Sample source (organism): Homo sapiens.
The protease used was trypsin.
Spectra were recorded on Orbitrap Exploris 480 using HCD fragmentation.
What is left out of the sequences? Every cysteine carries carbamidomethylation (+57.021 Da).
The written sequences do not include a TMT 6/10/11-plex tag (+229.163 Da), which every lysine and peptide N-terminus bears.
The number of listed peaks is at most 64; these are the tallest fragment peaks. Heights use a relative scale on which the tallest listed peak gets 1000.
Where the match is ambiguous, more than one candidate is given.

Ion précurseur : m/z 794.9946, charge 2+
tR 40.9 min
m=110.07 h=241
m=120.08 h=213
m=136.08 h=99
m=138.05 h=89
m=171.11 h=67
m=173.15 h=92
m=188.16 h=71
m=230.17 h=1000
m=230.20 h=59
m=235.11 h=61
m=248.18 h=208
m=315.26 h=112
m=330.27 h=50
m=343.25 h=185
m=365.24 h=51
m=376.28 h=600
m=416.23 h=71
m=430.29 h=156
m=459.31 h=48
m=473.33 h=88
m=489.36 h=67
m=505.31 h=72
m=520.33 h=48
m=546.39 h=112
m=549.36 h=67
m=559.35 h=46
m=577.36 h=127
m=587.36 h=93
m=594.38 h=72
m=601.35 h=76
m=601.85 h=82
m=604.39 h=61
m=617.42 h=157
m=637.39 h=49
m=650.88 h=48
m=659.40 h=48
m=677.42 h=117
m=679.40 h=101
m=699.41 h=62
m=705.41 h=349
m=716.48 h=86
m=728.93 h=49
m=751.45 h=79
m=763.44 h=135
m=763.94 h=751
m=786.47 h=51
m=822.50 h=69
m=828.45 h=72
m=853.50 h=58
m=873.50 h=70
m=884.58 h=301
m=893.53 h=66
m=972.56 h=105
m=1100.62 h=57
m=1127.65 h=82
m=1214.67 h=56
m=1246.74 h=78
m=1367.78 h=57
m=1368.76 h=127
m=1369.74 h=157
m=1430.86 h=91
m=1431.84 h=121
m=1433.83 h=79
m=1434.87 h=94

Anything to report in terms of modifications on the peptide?
Negative.

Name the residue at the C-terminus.
K = lysine.

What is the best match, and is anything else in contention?
#1 ISFQPAVAGIK (prob. 0.99)

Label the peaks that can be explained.
376.28 = y1, 489.36 = y2, 546.39 = y3, 617.42 = y4, 716.48 = y5, 884.58 = y7, 1246.74 = y10, 343.25 = b1, 430.29 = b2, 577.36 = b3, 705.41 = b4, 873.50 = b6, 972.56 = b7, 1100.62 = b9, 559.35 = b3-H2O, 315.26 = a1, 549.36 = a3, 677.42 = a4, 786.47 = precursor-NH3++, 120.08 = imm F, 230.17 = intact tag

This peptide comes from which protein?
Integral membrane protein 2C (ITM2C, Q9NQX7), residues 4 to 14.

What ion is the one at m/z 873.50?
The peak at m/z 873.50 is assigned to b6, which represents the first 6 residues (ISFQPA), charge 1+.

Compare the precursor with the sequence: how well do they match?
Theoretical m/z = 794.9950, thus error = -0.5 ppm.

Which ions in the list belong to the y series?
y1, y2, y3, y4, y5, y7 and y10.